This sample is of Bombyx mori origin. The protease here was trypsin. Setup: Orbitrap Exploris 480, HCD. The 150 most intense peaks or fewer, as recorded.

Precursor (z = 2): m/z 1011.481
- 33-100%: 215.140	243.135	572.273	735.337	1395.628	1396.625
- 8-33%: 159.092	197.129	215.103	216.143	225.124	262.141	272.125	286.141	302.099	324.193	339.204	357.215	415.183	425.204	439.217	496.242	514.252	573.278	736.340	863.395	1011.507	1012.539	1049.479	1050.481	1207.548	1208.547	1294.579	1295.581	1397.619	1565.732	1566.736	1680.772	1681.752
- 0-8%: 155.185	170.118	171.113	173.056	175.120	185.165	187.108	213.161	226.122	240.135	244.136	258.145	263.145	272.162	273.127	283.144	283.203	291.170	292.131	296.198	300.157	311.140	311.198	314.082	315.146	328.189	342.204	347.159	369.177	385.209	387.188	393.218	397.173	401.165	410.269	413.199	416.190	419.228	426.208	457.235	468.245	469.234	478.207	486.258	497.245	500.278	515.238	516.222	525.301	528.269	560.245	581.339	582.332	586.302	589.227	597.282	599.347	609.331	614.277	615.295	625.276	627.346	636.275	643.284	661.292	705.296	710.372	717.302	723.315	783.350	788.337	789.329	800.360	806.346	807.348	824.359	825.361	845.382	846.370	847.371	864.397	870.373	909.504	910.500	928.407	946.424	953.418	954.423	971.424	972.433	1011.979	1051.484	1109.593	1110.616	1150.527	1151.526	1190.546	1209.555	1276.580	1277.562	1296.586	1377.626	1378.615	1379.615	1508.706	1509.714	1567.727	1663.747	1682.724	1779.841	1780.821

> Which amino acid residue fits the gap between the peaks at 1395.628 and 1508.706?
The match is leucine or isoleucine (L/I): gap 113.078, residue mass 113.084.

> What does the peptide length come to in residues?
17 amino acid residues.

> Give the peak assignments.
262.141,y2
425.204,y3
572.273,y4
735.337,y5
863.395,y6
1049.479,y7
1150.527,y8
1207.548,y9
1294.579,y10
1395.628,y11
1508.706,y12
1565.732,y13
1680.772,y14
1779.841,y15
243.135,b2
342.204,b3
457.235,b4
514.252,b5
845.382,y6-H2O
846.370,y6-NH3
1276.580,y10-H2O
1277.562,y10-NH3
1377.626,y11-H2O
1663.747,y14-NH3
225.124,b2-H2O
324.193,b3-H2O
439.217,b4-H2O
496.242,b5-H2O
609.331,b6-H2O
710.372,b7-H2O
215.140,a2
486.258,a5
171.113,internal GI
173.056,internal N(deam)G
185.165,internal IV-CO
187.108,internal VN(deam)-CO
213.161,internal IV
215.103,internal VN(deam)
272.125,internal VN(deam)G
272.162,internal GIT
283.144,internal YF-CO
286.141,internal N(deam)GI
292.131,internal QY
311.140,internal YF
315.146,internal WQ
328.189,internal IVN(deam)
347.159,internal TSGT
385.209,internal IVN(deam)G
387.188,internal N(deam)GIT
478.207,internal WQY
625.276,internal WQYF
159.092,W immonium
216.143,a2 iso1
244.136,b2 iso1
263.145,y2 iso1
273.127,internal VN(deam)G iso1
426.208,y3 iso1
497.245,b5-H2O iso1
573.278,y4 iso1
736.340,y5 iso1
847.371,y6-NH3 iso1
864.397,y6 iso1
1050.481,y7 iso1
1051.484,y7 iso2
1151.526,y8 iso1
1208.547,y9 iso1
1209.555,y9 iso2
1295.581,y10 iso1
1296.586,y10 iso2
1396.625,y11 iso1
1397.619,y11 iso2
1509.714,y12 iso1
1566.736,y13 iso1
1567.727,y13 iso2

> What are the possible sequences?
- EIVN(deam)GITSGTWQYFYDK [confident, 99%]

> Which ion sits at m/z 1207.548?
Ion: y9. m/z: 1207.548. Corresponds to the last 9 residues (GTWQYFYDK), charge 1+.

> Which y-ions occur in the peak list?
y2, y3, y4, y5, y6, y7, y8, y9, y10, y11, y12, y13, y14 and y15.

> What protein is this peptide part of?
GH18 domain-containing protein (100141460, A0A8R2LVZ8), residues 514 to 530; number of other genes with the same peptide: 1.